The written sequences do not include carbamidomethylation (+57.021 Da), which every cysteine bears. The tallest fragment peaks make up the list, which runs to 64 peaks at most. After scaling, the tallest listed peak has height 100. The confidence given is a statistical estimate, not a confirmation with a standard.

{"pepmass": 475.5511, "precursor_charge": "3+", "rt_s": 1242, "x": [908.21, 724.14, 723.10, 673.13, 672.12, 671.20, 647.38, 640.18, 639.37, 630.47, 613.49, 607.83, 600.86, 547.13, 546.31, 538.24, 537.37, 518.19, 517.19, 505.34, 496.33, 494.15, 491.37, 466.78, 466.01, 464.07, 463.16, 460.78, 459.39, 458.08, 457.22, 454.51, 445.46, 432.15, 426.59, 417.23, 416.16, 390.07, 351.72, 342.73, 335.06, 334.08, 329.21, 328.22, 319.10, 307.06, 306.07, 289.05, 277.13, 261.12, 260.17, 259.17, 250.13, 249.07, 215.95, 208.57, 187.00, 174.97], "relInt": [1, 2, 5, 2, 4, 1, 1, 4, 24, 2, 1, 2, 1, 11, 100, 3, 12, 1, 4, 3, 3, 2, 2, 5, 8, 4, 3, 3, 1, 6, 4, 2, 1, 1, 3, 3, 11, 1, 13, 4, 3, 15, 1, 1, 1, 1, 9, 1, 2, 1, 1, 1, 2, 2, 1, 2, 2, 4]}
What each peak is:
174.97  y1
306.07  a2
334.08  b2
342.73  y7-H2O++
351.72  y7++
416.16  y4
417.23  y4 iso1
457.22  y9-H2O++
496.33  b8-H2O++
505.34  b8++
517.19  y5
518.19  y5 iso1
537.37  y10-H2O++
546.31  y10++
639.37  y11++
723.10  b5
724.14  b5 iso1
Possible sequences:
1) FWCNDGKTPGSR (confidence 99%)
Molecular formula: C61H89N19O19S; Theoretical neutral mass: 1423.6303 Da; Intensity explained: 69%; Cleavages seen: 6 of 11; From protein: 9530003J23Rik protein (Lyz3, Q8BM26); Position in protein: 84-95; Taxon: Mus musculus; Measured neutral mass: 1423.631 Da; Order taken from the database: C3-D5, G6-K7, P9-S11

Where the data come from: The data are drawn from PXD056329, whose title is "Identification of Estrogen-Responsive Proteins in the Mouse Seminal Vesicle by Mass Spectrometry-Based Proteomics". Species of origin: Mus musculus. The sample: strain: CD-1; material: seminal vesicle; health: orchidectomized; treatment: vehicle (corn oil); time: 5 days daily injection, 24 h after last dose. Proteolytic enzyme: trypsin. Measurements were performed with LTQ Orbitrap Velos as the instrument. Expect fragment mass errors of up to 0.5 m/z.